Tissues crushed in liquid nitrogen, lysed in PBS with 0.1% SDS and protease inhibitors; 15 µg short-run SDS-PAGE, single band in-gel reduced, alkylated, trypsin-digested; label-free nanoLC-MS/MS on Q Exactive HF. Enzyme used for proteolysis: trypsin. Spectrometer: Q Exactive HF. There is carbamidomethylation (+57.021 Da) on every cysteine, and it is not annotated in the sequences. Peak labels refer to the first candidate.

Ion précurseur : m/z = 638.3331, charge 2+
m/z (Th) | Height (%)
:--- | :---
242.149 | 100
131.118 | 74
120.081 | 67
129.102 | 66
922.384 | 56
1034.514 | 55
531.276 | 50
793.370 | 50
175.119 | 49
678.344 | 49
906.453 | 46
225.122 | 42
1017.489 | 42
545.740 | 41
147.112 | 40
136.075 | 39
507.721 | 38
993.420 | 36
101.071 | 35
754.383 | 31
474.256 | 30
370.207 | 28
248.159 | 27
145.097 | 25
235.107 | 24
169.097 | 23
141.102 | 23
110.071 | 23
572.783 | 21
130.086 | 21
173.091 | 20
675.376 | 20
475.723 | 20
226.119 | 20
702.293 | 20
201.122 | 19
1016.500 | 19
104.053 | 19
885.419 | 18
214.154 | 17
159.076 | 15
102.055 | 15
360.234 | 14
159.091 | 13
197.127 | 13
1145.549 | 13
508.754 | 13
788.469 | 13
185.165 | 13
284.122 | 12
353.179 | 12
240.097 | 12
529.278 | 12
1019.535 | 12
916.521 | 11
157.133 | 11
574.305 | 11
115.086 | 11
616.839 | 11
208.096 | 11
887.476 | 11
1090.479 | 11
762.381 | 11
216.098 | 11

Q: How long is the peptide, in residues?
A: Number of residues: 11.

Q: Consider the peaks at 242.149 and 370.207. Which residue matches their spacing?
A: A difference of 128.058 is observed; it matches glutamine (Q), residue mass 128.059.

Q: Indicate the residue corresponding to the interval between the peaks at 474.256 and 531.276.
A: With a residue mass of 57.021, glycine (G) matches the gap of 57.020.

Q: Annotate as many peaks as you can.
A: 147.112 is y(1) +K, 248.159 is y(2) +T, 474.256 is y(4) +PE, 531.276 is y(5) +G, 678.344 is y(6) +F, 793.370 is y(7) +D, 906.453 is y(8) +L, 1034.514 is y(9) +Q, 242.149 is b(2) +LQ, 370.207 is b(3) +Q, 129.102 is y(1)-H2O, 130.086 is y(1)-NH3, 1016.500 is y(9)-H2O, 1017.489 is y(9)-NH3, 508.754 is y(9)-H2O++, 1145.549 is y(10)-NH3, 572.783 is y(10)-H2O++, 225.122 is b(2)-NH3, 353.179 is b(3)-NH3, 214.154 is a(2), 101.071 is Q immonium, 102.055 is E immonium, 120.081 is F immonium

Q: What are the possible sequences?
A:
- LQQLDFGPETK 0.99
Probable co-eluting peptide: ADPAGYFCGYR, charge 2, m/z 638.77; its peaks: 175.119 is y(1), 284.122 is b(3), 922.384 is y(7), 993.420 is y(8), 1090.479 is y(9)